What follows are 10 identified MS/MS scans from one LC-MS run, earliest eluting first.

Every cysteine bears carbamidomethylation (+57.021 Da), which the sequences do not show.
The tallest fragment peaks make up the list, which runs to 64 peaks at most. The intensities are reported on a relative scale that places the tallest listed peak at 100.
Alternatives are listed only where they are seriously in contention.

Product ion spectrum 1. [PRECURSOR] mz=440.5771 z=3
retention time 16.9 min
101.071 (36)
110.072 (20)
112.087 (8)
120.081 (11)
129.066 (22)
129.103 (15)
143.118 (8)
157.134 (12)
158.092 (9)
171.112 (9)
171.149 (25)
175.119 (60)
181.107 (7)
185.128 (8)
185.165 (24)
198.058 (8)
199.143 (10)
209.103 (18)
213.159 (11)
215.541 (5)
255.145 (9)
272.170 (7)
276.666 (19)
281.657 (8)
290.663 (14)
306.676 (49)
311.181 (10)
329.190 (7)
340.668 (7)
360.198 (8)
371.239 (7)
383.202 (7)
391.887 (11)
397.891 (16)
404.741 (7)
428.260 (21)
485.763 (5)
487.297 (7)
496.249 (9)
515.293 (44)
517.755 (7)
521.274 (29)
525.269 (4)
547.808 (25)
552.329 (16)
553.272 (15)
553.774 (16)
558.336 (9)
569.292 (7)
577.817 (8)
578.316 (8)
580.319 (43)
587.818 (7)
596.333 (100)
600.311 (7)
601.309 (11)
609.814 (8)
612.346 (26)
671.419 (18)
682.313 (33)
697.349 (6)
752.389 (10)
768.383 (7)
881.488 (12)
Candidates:
- GAPGRPTAPSGPVR (very strong, 99%)
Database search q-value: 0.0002
Residues the ladder does not order: G1-A2, G4-R5, P6-A8, P12-V13
Explained peaks:
| m/z | ion |
|---|---|
| 101.071 | a2 |
| 112.087 | R-17 immonium |
| 129.066 | b2 |
| 158.092 | y1-17 |
| 175.119 | y1 |
| 306.676 | y6^2 |
| 311.181 | int PGR |
| 371.239 | y3 |
| 397.891 | y12^3 |
| 428.260 | y4 |
| 515.293 | y5 |
| 547.808 | y11^2 |
| 580.319 | int PGRPTA |
| 587.818 | y12-17^2 |
| 596.333 | y12^2 |
| 612.346 | y6 |
| 881.488 | y9 |

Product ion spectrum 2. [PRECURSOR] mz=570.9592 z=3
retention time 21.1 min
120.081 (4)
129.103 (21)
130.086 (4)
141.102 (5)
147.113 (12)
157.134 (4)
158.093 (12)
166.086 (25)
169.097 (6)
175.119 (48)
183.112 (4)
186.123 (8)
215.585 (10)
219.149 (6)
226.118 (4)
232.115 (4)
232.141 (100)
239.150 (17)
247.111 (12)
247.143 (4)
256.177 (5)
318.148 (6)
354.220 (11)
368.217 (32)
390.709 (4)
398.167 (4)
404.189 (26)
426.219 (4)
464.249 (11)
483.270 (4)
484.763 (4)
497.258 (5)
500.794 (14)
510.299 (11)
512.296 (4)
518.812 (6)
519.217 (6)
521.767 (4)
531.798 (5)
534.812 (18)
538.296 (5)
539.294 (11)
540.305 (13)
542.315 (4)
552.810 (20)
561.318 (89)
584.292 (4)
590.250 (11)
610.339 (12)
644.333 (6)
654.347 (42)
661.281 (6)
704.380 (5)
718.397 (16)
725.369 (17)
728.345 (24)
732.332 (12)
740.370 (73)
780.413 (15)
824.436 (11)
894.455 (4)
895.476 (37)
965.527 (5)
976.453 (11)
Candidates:
- VRPRPEPFAAADGDGR (very strong, 99%)
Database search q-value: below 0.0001
Residues the ladder does not order: V1-R2, P3-E6, P7-F8, G13-D14
Explained peaks:
| m/z | ion |
|---|---|
| 120.081 | F immonium |
| 158.093 | y1-17 |
| 175.119 | y1 |
| 232.141 | y2 |
| 239.150 | b2-17 |
| 256.177 | b2 |
| 368.217 | b6^2 |
| 404.189 | y4 |
| 519.217 | y5 |
| 561.318 | b10^2 |
| 590.250 | y6 |
| 654.347 | b12^2 |
| 718.397 | b6-17 |
| 732.332 | y8 |
| 740.370 | b14^2 |
| 976.453 | y10 |

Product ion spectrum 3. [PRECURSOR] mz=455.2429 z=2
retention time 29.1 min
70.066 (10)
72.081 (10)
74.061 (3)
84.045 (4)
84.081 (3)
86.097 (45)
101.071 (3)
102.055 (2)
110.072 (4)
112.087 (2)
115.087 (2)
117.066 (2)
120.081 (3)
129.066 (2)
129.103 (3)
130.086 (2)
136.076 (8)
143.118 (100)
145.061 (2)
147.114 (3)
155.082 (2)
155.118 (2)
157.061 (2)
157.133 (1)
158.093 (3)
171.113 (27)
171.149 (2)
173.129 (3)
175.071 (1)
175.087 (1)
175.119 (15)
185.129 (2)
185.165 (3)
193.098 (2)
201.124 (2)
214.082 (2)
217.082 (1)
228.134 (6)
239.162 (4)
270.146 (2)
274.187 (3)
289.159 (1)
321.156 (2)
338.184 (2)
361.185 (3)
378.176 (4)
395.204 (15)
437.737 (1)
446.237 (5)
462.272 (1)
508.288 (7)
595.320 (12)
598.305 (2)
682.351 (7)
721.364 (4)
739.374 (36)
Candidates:
- GLGSSIGYR (very strong, 99%)
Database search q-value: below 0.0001
Residues the ladder does not order: G1-L2
Explained peaks:
| m/z | ion |
|---|---|
| 86.097 | L/I immonium |
| 112.087 | R-17 immonium |
| 117.066 | int GS-28 |
| 136.076 | Y immonium |
| 143.118 | a2 |
| 145.061 | int GS |
| 157.061 | int SS-18 |
| 158.093 | y1-17 |
| 171.113 | b2 |
| 173.129 | int SI-28 |
| 175.071 | int SS |
| 175.119 | y1 |
| 201.124 | int SI |
| 228.134 | b3 |
| 289.159 | y5-18^2 |
| 321.156 | y2-17 |
| 338.184 | y2 |
| 361.185 | y7-18^2 |
| 378.176 | y3-17 |
| 395.204 | y3 |
| 446.237 | parent-18^2 |
| 508.288 | y4 |
| 595.320 | y5 |
| 682.351 | y6 |
| 721.364 | y7-18 |
| 739.374 | y7 |

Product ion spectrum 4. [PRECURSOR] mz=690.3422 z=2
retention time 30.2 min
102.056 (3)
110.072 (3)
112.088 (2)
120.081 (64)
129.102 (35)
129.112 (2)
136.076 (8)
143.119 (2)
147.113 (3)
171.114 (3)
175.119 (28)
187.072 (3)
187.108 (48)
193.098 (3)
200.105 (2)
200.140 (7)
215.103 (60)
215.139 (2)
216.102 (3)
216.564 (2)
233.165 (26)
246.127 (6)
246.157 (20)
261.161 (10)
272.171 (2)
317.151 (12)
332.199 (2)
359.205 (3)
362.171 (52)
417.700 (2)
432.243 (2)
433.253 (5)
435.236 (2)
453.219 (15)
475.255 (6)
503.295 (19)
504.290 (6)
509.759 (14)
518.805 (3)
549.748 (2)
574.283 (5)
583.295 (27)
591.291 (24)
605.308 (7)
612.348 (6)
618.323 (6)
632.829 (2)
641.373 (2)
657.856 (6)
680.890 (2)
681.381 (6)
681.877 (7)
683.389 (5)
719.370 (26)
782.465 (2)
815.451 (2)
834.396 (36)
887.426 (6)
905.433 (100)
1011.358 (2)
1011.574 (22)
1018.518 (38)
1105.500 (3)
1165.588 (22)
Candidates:
- DVFIADTDKEAR (very strong, 99%)
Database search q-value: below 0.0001
Residues the ladder does not order: K9-E10
Explained peaks:
| m/z | ion |
|---|---|
| 102.056 | E immonium |
| 112.088 | R-17 immonium |
| 120.081 | F immonium |
| 129.112 | R immonium |
| 175.119 | y1 |
| 187.072 | int AD |
| 187.108 | a2 |
| 215.103 | b2 |
| 233.165 | int FI-28 |
| 246.157 | y2 |
| 261.161 | int FI |
| 332.199 | int FIA |
| 362.171 | b3 |
| 417.700 | y7^2 |
| 453.219 | y8^2 |
| 475.255 | b4 |
| 503.295 | y4 |
| 509.759 | y9^2 |
| 583.295 | y10^2 |
| 618.323 | y5 |
| 632.829 | y11^2 |
| 719.370 | y6 |
| 834.396 | y7 |
| 887.426 | y8-18 |
| 905.433 | y8 |
| 1018.518 | y9 |
| 1165.588 | y10 |

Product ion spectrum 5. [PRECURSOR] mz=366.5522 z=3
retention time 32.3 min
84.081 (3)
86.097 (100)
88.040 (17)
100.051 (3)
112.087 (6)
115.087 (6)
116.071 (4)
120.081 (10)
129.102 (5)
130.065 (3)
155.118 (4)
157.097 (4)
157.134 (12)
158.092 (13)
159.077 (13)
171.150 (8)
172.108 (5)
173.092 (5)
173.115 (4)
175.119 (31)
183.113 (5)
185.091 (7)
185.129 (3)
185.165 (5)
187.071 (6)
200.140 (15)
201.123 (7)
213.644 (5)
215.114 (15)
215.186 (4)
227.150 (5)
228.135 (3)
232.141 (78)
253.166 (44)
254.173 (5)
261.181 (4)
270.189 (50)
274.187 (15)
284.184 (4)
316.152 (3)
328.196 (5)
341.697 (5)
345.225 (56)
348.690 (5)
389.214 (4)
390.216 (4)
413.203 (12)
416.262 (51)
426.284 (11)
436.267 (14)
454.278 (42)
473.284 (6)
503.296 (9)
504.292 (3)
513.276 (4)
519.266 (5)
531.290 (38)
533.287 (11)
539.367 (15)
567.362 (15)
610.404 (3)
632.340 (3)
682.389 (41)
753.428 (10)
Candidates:
- LRPSLDALGR (very strong, 99%)
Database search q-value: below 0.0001
Residues the ladder does not order: L1-R2, P3-S4
Explained peaks:
| m/z | ion |
|---|---|
| 86.097 | L/I immonium |
| 88.040 | D immonium |
| 112.087 | R-17 immonium |
| 157.097 | int PS-28 |
| 157.134 | int AL-28 |
| 158.092 | y1-17 |
| 159.077 | int DA-28 |
| 173.115 | y3^2 |
| 175.119 | y1 |
| 183.113 | int SL-18 |
| 185.091 | int PS |
| 185.129 | int AL |
| 187.071 | int DA |
| 201.123 | int SL |
| 215.114 | y2-17 |
| 232.141 | y2 |
| 253.166 | b2-17 |
| 270.189 | b2 |
| 284.184 | b5^2 |
| 316.152 | int SLD |
| 328.196 | y3-17 |
| 341.697 | b6^2 |
| 345.225 | y3 |
| 413.203 | int PSLD |
| 416.262 | y4 |
| 426.284 | a4 |
| 436.267 | b4-18 |
| 454.278 | b4 |
| 513.276 | y5-18 |
| 531.290 | y5 |
| 539.367 | a5 |
| 567.362 | b5 |
| 682.389 | b6 |
| 753.428 | b7 |

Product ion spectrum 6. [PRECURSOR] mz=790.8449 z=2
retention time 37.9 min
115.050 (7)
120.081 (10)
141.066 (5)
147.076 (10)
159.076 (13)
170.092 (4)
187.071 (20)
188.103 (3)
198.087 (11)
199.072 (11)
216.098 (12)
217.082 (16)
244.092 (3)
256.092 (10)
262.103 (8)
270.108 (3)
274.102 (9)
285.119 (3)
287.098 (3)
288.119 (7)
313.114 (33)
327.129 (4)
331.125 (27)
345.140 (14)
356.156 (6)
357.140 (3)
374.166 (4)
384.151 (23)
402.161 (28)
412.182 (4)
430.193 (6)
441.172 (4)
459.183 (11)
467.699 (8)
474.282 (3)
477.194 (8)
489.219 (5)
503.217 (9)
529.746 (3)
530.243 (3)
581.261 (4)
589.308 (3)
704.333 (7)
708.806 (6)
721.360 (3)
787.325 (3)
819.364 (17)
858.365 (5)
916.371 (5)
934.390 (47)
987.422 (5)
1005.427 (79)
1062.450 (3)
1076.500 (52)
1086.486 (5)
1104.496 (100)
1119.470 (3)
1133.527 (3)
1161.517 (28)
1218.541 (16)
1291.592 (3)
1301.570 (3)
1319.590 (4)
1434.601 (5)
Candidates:
- FGLRDDDDAVGGTDAG (very strong, 99%)
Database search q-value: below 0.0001
Residues the ladder does not order: F1-R4, A15-G16
Explained peaks:
| m/z | ion |
|---|---|
| 115.050 | int GG |
| 120.081 | F immonium |
| 141.066 | int GT-18 |
| 147.076 | y2 |
| 159.076 | int GT |
| 187.071 | int DA |
| 198.087 | int GGT-18 |
| 199.072 | int TD-18 |
| 216.098 | int GGT |
| 217.082 | int TD |
| 244.092 | y3-18 |
| 256.092 | int GTD-18 |
| 262.103 | y3 |
| 270.108 | int TDA-18 |
| 274.102 | int GTD |
| 288.119 | int TDA |
| 331.125 | int GGTD |
| 345.140 | y4-18 |
| 402.161 | y5-18 |
| 459.183 | y6-18 |
| 467.699 | b8^2 |
| 474.282 | b4 |
| 477.194 | y6 |
| 503.217 | b9^2 |
| 581.261 | b11^2 |
| 589.308 | b5 |
| 704.333 | b6 |
| 708.806 | b14-18^2 |
| 819.364 | b7 |
| 916.371 | b8-18 |
| 934.390 | b8 |
| 987.422 | b9-18 |
| 1005.427 | b9 |
| 1076.500 | a10 |
| 1086.486 | b10-18 |
| 1104.496 | b10 |
| 1133.527 | a11 |
| 1161.517 | b11 |
| 1218.541 | b12 |
| 1291.592 | a13 |
| 1301.570 | b13-18 |
| 1319.590 | b13 |
| 1434.601 | b14 |

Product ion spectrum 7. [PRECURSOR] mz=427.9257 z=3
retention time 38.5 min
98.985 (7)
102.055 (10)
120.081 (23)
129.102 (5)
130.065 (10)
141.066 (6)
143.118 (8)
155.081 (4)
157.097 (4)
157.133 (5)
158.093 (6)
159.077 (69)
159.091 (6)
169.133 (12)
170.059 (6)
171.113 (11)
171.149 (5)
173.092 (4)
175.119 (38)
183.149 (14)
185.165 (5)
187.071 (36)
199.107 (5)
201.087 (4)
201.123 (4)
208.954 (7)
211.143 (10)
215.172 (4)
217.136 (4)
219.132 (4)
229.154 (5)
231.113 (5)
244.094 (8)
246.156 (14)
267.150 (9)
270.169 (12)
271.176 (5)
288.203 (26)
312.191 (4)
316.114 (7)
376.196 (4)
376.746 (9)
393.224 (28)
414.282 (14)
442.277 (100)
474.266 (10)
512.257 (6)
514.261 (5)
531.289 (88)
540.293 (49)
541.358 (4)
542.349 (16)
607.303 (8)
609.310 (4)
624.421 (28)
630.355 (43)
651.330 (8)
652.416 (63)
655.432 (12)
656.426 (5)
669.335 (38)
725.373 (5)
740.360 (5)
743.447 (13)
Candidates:
- RVSVPLVGGEIR (very strong, 99%)
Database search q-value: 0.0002
Residues the ladder does not order: R1-V4, G9-E10
Explained peaks:
| m/z | ion |
|---|---|
| 102.055 | E immonium |
| 120.081 | b2-17^2 |
| 129.102 | int VG-28 |
| 157.097 | int VG |
| 158.093 | y1-17 |
| 159.077 | int GE-28 |
| 175.119 | y1 |
| 183.149 | int PL-28 |
| 187.071 | int GE |
| 211.143 | int PL |
| 244.094 | int GGE |
| 270.169 | b5^2 |
| 271.176 | y2-17 |
| 288.203 | y2 |
| 414.282 | a4 |
| 442.277 | b4 |
| 474.266 | y4 |
| 514.261 | y5-17 |
| 531.289 | y5 |
| 624.421 | a6 |
| 630.355 | y6 |
| 652.416 | b6 |
| 743.447 | y7 |

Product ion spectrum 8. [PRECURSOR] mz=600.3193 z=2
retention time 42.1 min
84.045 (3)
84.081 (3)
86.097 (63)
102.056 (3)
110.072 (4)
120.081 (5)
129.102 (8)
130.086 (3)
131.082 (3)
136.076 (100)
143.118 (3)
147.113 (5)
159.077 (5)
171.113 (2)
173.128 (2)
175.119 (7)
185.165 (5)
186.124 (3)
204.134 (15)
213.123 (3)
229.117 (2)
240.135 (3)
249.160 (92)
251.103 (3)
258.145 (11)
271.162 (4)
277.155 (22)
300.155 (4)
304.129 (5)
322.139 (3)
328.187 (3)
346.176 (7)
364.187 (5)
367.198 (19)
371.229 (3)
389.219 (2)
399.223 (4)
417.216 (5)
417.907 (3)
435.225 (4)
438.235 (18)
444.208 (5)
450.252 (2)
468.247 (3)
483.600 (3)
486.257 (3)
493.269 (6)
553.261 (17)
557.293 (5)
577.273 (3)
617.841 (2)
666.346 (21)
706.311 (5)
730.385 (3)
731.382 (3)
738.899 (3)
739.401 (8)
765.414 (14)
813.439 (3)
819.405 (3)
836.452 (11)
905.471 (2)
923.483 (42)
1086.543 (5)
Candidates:
- LYSAVIDAYGK (very strong, 99%)
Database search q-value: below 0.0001
Residues the ladder does not order: none
Explained peaks:
| m/z | ion |
|---|---|
| 84.081 | K-17 immonium |
| 86.097 | L/I immonium |
| 129.102 | y1-18 |
| 130.086 | y1-17 |
| 131.082 | int SA-28 |
| 136.076 | Y immonium |
| 143.118 | int AV-28 |
| 147.113 | y1 |
| 159.077 | int SA |
| 171.113 | int AV |
| 186.124 | y2-18 |
| 204.134 | y2 |
| 229.117 | int ID |
| 240.135 | int SAV-18 |
| 249.160 | a2 |
| 251.103 | int YS |
| 258.145 | int SAV |
| 277.155 | b2 |
| 300.155 | int IDA |
| 304.129 | int YSA-18 |
| 322.139 | int YSA |
| 328.187 | int VID |
| 346.176 | b3-18 |
| 364.187 | b3 |
| 367.198 | y3 |
| 371.229 | int SAVI |
| 399.223 | int AVID |
| 417.216 | b4-18 |
| 435.225 | b4 |
| 438.235 | y4 |
| 553.261 | y5 |
| 666.346 | y6 |
| 765.414 | y7 |
| 836.452 | y8 |
| 905.471 | y9-18 |
| 923.483 | y9 |
| 1086.543 | y10 |

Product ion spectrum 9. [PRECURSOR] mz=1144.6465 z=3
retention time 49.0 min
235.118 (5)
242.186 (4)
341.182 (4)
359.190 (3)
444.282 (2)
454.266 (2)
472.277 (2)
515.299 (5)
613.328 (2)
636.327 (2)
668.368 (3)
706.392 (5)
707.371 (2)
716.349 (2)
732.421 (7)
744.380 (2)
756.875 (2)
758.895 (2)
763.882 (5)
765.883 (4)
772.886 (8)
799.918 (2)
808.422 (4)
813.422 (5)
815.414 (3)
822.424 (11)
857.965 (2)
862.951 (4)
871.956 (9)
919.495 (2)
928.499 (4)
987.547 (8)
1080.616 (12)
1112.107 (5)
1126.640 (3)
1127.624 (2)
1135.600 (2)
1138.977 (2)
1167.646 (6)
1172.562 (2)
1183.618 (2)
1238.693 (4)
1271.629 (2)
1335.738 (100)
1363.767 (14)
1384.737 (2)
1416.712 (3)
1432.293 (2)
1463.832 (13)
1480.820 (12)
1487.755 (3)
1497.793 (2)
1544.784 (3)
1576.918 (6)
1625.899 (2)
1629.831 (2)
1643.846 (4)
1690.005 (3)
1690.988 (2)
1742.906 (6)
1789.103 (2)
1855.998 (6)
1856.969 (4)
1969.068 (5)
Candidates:
- IGSTIPHPVQGEEAAGVVLLKPASPGTGVIAGGPVR (strong, 90%)
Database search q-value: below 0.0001
Residues the ladder does not order: I1-T4, P8-A14, P25-R36
Explained peaks:
| m/z | ion |
|---|---|
| 235.118 | int PH |
| 242.186 | int LK |
| 341.182 | b4-18 |
| 359.190 | b4 |
| 444.282 | a5 |
| 454.266 | b5-18 |
| 472.277 | b5 |
| 668.368 | y15^2 |
| 706.392 | b7 |
| 732.421 | y16^2 |
| 744.380 | b15^2 |
| 763.882 | b16-18^2 |
| 772.886 | b16^2 |
| 813.422 | b17-18^2 |
| 822.424 | b17^2 |
| 862.951 | b18-18^2 |
| 871.956 | b18^2 |
| 919.495 | b19-18^2 |
| 928.499 | b19^2 |
| 1080.616 | y12 |
| 1138.977 | parent-17^3 |
| 1167.646 | y13 |
| 1238.693 | y14 |
| 1335.738 | y15 |
| 1363.767 | y29^2 |
| 1416.712 | b14 |
| 1432.293 | y30^2 |
| 1463.832 | y16 |
| 1480.820 | y31^2 |
| 1487.755 | b15 |
| 1544.784 | b16 |
| 1576.918 | y17 |
| 1643.846 | b17 |
| 1690.005 | y18 |
| 1742.906 | b18 |
| 1855.998 | b19 |
| 1969.068 | b20 |

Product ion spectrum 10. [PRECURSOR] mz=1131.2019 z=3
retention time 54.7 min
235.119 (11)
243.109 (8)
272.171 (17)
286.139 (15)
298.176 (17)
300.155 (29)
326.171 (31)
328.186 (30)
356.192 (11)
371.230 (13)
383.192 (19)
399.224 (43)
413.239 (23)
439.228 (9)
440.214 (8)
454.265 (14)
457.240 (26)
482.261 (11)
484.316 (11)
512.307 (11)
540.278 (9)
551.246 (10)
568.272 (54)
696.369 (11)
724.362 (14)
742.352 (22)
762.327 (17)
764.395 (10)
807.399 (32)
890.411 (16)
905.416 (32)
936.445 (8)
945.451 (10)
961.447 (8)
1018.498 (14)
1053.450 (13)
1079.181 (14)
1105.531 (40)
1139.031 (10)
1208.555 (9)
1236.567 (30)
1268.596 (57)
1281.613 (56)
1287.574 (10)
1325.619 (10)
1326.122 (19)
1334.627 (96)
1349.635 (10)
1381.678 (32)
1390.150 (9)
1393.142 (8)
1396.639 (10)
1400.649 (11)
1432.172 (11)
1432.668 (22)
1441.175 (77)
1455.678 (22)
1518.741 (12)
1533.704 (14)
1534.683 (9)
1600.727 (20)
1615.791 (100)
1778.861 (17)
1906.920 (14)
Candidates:
- GVPDIGGQPVGTEYDQYPHLYSIYGSYYPR (strong, 90%)
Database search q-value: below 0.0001
Residues the ladder does not order: G1-I5, G6-Q8, P9-V10, G11-D15, G25-Y28, P29-R30
Explained peaks:
| m/z | ion |
|---|---|
| 235.119 | int PH |
| 243.109 | int GGQ |
| 272.171 | y2 |
| 286.139 | int DIG |
| 326.171 | int PDI |
| 356.192 | int IGGQ |
| 383.192 | int PDIG |
| 440.214 | int PDIGG |
| 454.265 | a5 |
| 482.261 | b5 |
| 568.272 | int PDIGGQ |
| 696.369 | a8 |
| 724.362 | b8 |
| 742.352 | y6 |
| 905.416 | y7 |
| 945.451 | y15-17^2 |
| 1018.498 | y8 |
| 1105.531 | y9 |
| 1236.567 | y20^2 |
| 1268.596 | y10 |
| 1325.619 | b24^2 |
| 1326.122 | y22-17^2 |
| 1334.627 | y22^2 |
| 1381.678 | y11 |
| 1390.150 | y23-17^2 |
| 1455.678 | y25^2 |
| 1518.741 | y12 |
| 1600.727 | b29-17^2 |
| 1615.791 | y13 |
| 1778.861 | y14 |
| 1906.920 | y15 |

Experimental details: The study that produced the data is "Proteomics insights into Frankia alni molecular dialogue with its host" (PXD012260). Species: Frankia alni ACN14a. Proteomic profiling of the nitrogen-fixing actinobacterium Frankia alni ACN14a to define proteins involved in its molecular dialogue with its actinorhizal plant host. Protein digestion was performed with trypsin. These spectra were measured on Q Exactive.